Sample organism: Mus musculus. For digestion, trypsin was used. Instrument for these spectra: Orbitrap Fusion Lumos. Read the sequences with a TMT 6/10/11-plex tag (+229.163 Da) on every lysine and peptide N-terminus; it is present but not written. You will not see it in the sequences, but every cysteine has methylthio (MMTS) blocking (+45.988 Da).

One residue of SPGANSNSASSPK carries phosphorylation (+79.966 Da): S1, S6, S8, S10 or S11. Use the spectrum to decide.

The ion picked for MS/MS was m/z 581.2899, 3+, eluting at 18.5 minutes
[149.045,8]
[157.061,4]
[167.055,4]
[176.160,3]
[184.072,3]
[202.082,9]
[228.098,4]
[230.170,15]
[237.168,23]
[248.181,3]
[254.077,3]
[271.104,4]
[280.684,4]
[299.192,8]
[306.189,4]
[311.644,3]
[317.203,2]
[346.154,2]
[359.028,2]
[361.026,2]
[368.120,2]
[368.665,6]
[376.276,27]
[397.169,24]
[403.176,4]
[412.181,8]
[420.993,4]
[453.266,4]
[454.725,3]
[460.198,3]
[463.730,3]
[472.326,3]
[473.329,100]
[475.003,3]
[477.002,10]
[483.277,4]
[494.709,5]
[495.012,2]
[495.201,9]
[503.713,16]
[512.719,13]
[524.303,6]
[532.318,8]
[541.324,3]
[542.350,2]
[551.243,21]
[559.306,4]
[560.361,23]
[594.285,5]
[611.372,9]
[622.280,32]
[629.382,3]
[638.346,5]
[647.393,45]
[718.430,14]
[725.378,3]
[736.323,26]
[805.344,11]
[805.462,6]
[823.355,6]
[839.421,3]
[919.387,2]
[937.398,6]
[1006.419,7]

Checked against b1 at 397.169, b4 at 622.280 and b5 at 736.323: S1 fits, no fit for S6. The modification must be on S1, not on S8, to fit b1 at 397.169, b4 at 622.280 and b5 at 736.323. The observation of b4 at 622.280, y4 at 647.393 and b5 at 736.323 is consistent with S1 and inconsistent with S10. Assigned site S1: S(ph)PGANSNSASSPK.

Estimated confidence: 99%
Peak annotations:
| m/z | ion |
|---|---|
| 376.276 | y1 |
| 473.329 | y2 |
| 237.168 | y2++ |
| 560.361 | y3 |
| 280.684 | y3++ |
| 647.393 | y4 |
| 718.430 | y5 |
| 805.462 | y6 |
| 397.169 | b1 |
| 551.243 | b3 |
| 622.280 | b4 |
| 736.323 | b5 |
| 823.355 | b6 |
| 937.398 | b7 |
| 542.350 | y3-H2O |
| 629.382 | y4-H2O |
| 453.266 | b3-H3PO4 |
| 524.303 | b4-H3PO4 |
| 638.346 | b5-H3PO4 |
| 725.378 | b6-H3PO4 |
| 805.344 | b6-H2O |
| 839.421 | b7-H3PO4 |
| 919.387 | b7-H2O |
| 1006.419 | b8-H2O |
| 594.285 | a4 |
| 184.072 | int. NS-H2O |
| 202.082 | int. NS |
| 230.170 | cleaved tag |